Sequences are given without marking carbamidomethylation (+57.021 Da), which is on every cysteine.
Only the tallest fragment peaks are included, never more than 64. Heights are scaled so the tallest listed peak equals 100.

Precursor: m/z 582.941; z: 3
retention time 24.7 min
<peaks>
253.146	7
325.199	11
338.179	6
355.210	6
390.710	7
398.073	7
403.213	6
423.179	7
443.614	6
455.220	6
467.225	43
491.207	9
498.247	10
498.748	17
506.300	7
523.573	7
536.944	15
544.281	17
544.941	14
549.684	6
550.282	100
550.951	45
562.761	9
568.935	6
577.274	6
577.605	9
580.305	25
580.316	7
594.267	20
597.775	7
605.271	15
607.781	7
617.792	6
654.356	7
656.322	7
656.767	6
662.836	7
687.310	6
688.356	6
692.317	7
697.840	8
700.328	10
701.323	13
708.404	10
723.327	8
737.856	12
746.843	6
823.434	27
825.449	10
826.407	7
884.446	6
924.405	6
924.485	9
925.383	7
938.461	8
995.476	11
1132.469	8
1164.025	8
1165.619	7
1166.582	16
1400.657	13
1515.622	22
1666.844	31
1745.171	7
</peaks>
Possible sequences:
  RVS[+79.9663]ISEGDDKIEYR | fairly high
  RVSIS[+79.9663]EGDDKIEYR | very low
Modified residues: phosphorylation on S3
Calculated mass: 1745.7985 Da
Share of listed intensity explained: 44%
Cleavages seen: 9 of 13
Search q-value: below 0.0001
Taxon: Homo sapiens
Neutral mass: 1745.801 Da
Explained peaks under the best match: 550.282 (parent-H3PO4(3+)), 467.225 (y3), 823.434 (y6), 580.305 (y4), 605.271 (b5-H2O), 737.856 (b13-H3PO4(2+)), 325.199 (b3-H3PO4), 995.476 (y8), 708.404 (y5), 498.247 (y8(2+)), 577.605 (parent-NH3(3+)+i), 562.761 (y9(2+)), 938.461 (y7), 656.322 (b12-H3PO4(2+)), 597.775 (y10-NH3(2+)), 662.836 (y11(2+)), 423.179 (b3), 826.407 (b8-H3PO4), 654.356 (b6-H3PO4), 577.274 (parent-NH3(3+)), 403.213 (y6-H2O(2+)), 338.179 (y2)

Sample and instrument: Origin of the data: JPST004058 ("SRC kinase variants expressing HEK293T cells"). Species sampled: Homo sapiens. Sample details: strain: HEK293T; material: cell lysate; extract: TiO2 phosphopeptide enrichment; genotype: GFP only (control). Protein digestion was performed with trypsin.